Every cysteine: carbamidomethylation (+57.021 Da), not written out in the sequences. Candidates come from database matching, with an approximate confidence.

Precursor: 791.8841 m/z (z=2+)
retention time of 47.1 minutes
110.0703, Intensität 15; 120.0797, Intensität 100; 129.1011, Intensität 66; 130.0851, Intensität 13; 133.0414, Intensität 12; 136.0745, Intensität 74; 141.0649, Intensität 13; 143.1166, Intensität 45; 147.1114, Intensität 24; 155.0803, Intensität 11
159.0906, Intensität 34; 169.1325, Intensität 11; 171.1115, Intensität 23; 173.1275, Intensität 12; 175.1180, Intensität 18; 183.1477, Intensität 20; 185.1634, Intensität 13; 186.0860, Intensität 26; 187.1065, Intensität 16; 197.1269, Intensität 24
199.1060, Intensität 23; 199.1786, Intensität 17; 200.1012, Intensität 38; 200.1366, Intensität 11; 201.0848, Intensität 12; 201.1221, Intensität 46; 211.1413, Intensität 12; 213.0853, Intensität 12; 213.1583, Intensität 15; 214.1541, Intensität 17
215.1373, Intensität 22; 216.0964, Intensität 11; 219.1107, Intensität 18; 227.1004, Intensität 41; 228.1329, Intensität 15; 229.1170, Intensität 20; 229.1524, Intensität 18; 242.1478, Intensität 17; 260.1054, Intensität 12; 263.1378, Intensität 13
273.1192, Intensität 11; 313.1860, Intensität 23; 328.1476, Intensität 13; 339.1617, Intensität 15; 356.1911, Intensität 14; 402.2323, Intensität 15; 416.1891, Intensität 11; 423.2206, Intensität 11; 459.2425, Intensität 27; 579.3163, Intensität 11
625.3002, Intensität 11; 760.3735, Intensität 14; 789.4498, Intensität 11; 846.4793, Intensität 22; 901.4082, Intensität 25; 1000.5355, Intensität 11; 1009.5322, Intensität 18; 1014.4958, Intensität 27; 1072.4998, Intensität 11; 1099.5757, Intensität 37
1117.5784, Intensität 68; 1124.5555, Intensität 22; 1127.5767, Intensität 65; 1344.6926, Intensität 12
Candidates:
#1 ANSWDYGPLGVEFK, high, 95%
Formula: C74H103N17O22
Theoretical neutral mass: 1581.7464 Da
Intensity explained: 30%
Bond coverage: 9 of 13
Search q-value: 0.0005
Precursor neutral mass: 1581.754 Da
Marked peaks:
| m/z | ion |
|---|---|
| 147.11 | y1 |
| 423.22 | y3 |
| 579.32 | y5 |
| 789.45 | y7 |
| 846.48 | y8 |
| 1009.53 | y9 |
| 1124.56 | y10 |
| 186.09 | b2 |
| 273.12 | b3 |
| 129.10 | y1-H2O |
| 130.09 | y1-NH3 |
| 120.08 | Imm-F |
| 136.07 | Imm-Y |
| 159.09 | Imm-W |

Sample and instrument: Recorded for this sample: organism: human gut metagenome; material: feces (ex vivo cultured gut microbiota). Digestion enzyme: trypsin. Measured on Orbitrap Exploris 480 (HCD).